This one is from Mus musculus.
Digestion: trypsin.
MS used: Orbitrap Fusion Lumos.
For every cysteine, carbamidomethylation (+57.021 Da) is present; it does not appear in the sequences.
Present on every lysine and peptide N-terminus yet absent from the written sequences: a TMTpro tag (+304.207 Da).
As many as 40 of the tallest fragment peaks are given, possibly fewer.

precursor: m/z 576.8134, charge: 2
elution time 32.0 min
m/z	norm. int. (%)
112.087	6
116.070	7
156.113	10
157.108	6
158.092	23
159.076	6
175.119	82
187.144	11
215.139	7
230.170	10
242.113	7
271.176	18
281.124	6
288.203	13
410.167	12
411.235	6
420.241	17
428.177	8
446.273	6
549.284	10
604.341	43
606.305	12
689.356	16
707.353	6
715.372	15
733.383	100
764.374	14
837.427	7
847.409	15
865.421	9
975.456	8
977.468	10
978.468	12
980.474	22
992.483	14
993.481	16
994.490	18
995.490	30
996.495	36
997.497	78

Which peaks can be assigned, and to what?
[(112.087, "immonium R-NH3"), (157.108, "y1-H2O"), (158.092, "y1-NH3"), (159.076, "int GT"), (175.119, "y1"), (187.144, "int TL-CO"), (215.139, "int TL"), (271.176, "y2-NH3"), (288.203, "y2"), (420.241, "b1"), (446.273, "y4"), (549.284, "b2"), (604.341, "y6"), (606.305, "b3"), (707.353, "b4"), (715.372, "y7-H2O"), (733.383, "y7"), (764.374, "b5"), (837.427, "a6"), (847.409, "b6-H2O"), (865.421, "b6")]

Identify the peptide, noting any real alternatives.
DEGTGTLR
Conf.: 99%
Could also be: n/a